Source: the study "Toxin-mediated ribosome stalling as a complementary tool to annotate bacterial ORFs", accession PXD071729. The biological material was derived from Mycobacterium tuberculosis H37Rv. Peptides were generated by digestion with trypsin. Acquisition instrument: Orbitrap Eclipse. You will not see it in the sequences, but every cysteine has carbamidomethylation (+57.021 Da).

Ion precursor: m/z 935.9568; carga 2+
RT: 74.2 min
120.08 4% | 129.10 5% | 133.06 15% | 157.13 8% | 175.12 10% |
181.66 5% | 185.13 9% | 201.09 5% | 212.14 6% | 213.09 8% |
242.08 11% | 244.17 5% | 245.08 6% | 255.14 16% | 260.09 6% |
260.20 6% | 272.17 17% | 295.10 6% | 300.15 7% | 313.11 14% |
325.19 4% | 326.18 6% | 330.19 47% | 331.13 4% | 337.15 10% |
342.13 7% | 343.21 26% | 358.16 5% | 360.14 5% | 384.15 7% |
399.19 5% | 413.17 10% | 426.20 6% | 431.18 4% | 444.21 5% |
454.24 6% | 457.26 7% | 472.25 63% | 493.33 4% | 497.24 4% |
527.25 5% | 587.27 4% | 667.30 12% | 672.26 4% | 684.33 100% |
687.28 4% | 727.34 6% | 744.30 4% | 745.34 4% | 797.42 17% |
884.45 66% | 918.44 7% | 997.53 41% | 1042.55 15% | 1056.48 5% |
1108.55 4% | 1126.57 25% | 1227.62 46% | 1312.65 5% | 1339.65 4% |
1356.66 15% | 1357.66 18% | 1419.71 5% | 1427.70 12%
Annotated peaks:
157.13 a2
175.12 y1
185.13 b2
201.09 AE internal
213.09 PD internal
242.08 DGS-H2O internal
245.08 DE internal
255.14 y2-NH3
260.09 DGS internal
272.17 y2
300.15 b3
326.18 y3-NH3
331.13 ADGS internal
342.13 PDE internal
343.21 y3
360.14 ETE internal
413.17 PDEA internal
426.20 b5-H2O
444.21 b5
454.24 y4-H2O
472.25 y4
497.24 b6-H2O
667.30 y6-NH3
684.33 y6
745.34 b8
797.42 y7
884.45 y8
997.53 y9
1056.48 b11-H2O
1108.55 y10-H2O
1126.57 y10
1227.62 y11
1339.65 y12-NH3
1356.66 y12
1357.66 y12 iso1
1427.70 y13
Putative peptide: LADGSAETEISIPDEAPR
Match confidence: near certain
Mods: none
Matched intensity: 74%
Bonds covered: 14 of 17
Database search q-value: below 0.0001
Protein match: Phenolphthiocerol/phthiocerol polyketide synthase subunit D (ppsD, P9WQE3)
Precursor neutral mass: 1869.899 Da
Residues the ladder does not order: L1-A2, G4-S5, P13-D14